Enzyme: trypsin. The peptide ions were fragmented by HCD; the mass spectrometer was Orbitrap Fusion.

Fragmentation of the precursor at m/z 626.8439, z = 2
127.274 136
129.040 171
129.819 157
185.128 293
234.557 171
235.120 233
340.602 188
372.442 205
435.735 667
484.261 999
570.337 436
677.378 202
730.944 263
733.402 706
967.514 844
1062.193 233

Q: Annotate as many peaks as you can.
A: 570.337 -> y(5)+; 733.402 -> y(6)+; 435.735 -> y(7)++; 967.514 -> y(8)+; 484.261 -> y(8)++; 185.128 -> b(2)+; 235.120 -> PH internal

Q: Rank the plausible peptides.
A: ALTPHYGPLQR 99%

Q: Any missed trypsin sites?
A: No missed sites.

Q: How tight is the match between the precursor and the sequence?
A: Theory gives m/z 626.8435; the error is then +0.7 ppm.

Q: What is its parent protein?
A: L-glutamate gamma-semialdehyde dehydrogenase (rocA2, A0A0D8FUP3), residues 198 to 208.

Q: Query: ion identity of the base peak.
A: m/z 484.261 is identified as y(8)++, representing the last 8 residues (PHYGPLQR), charge 2+.